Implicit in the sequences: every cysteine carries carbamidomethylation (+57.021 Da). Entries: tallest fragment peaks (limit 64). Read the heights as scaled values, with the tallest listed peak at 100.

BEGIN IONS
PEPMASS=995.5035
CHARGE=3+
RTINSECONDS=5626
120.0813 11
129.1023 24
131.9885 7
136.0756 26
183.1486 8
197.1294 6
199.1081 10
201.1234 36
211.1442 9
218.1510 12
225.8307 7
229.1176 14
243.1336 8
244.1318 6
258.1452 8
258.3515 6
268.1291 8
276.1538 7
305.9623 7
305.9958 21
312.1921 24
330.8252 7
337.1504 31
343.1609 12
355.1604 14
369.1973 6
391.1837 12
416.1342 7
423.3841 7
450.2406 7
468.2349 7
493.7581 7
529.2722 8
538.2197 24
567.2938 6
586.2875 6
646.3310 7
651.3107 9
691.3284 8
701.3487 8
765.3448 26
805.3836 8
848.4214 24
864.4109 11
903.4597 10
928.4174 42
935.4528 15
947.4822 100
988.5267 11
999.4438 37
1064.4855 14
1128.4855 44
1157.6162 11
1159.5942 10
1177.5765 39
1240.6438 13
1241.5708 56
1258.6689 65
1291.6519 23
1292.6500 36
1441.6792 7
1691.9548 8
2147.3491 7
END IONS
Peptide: DLNYDKVVPLTPTSSILEAYNLM(ox)DEK (prob. 90%)
Mods: oxidation on M23
Elemental formula: C132H210N30O46S
Bonds covered: 16 of 25
Protein's organism: Clostridioides difficile
Measured neutral mass: 2983.489 Da
Order taken from the database: D1-L2, Y4-V7, P9-L10, P12-S14, S15-I16, E25-K26
Fragment assignments: {"y1-H2O": 129.1023, "Imm-Y": 136.0756, "int PL-CO": 183.1486, "int VP": 197.1294, "int TP": 199.1081, "a2": 201.1234, "int PL": 211.1442, "b2": 229.1176, "int LE": 243.1336, "y2-H2O": 258.1452, "y2": 276.1538, "int PLT": 312.1921, "b3": 343.1609, "y3": 391.1837, "y4": 538.2197, "y5": 651.3107, "y6-CH4SO": 701.3487, "y6": 765.3448, "b7": 848.4214, "y7-CH4SO": 864.4109, "y7": 928.4174, "b8": 947.4822, "y8": 999.4438, "y9-CH4SO": 1064.4855, "y9": 1128.4855, "b10": 1157.6162, "y10-CH4SO": 1177.5765, "b11-H2O": 1240.6438, "y10": 1241.5708, "b11": 1258.6689, "y12": 1441.6792}

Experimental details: Species sampled: Clostridioides difficile 630. Experimental condition: strain: 630; material: spores; extract: total spore proteins, urea 8 M. The protein sample was treated with trypsin for digestion. The spectra come from Q Exactive HF, and fragmentation was by HCD.